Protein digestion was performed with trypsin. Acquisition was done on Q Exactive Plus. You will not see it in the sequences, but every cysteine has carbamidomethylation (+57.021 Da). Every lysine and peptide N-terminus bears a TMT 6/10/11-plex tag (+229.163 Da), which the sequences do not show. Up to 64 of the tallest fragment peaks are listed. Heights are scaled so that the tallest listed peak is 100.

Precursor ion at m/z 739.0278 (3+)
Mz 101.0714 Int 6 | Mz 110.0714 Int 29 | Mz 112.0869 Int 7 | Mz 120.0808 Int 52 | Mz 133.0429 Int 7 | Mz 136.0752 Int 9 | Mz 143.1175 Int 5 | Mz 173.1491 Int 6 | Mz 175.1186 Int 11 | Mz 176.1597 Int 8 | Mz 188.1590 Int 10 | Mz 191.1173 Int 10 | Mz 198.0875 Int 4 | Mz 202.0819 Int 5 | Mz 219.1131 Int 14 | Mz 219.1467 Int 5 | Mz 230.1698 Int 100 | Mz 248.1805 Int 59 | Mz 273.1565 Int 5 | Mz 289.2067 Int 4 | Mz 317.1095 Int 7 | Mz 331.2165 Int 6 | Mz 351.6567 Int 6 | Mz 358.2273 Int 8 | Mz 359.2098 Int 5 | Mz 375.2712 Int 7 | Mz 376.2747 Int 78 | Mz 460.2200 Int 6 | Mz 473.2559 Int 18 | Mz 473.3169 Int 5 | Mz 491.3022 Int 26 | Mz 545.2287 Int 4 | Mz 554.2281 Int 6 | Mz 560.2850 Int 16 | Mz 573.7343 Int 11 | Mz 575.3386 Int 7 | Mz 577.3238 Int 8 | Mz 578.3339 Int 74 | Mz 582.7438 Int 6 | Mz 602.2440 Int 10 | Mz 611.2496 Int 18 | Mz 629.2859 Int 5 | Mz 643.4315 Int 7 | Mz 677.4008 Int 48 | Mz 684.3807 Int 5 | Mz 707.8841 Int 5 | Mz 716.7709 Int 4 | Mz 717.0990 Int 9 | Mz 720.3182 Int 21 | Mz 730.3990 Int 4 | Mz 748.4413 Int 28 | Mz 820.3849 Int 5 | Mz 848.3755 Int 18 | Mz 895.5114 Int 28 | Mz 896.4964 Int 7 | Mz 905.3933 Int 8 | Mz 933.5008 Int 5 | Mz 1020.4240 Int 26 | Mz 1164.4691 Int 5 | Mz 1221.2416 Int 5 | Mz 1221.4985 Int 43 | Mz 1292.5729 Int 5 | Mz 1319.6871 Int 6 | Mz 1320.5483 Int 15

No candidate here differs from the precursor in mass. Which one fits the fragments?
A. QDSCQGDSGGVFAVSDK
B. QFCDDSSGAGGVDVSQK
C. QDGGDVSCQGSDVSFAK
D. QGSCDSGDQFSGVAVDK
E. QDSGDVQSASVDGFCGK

Best fit: A

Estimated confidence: secure, 99%
Fragment matches: Imm-Q at 101.0714, Imm-F at 120.0808, Imm-C(cam) at 133.0429, internal FA-CO at 191.1173, internal SGG at 202.0819, internal FA at 219.1131, tag ion at 230.1698, internal GDSG at 317.1095, b1 at 358.2273, y1 at 376.2747, b2 at 473.2559, y2 at 491.3022, b3 at 560.2850, y3 at 578.3339, y4 at 677.4008, b4 at 720.3182, y5 at 748.4413, a5 at 820.3849, b5 at 848.3755, y6 at 895.5114, b6 at 905.3933, b7 at 1020.4240, b9 at 1164.4691, b10 at 1221.4985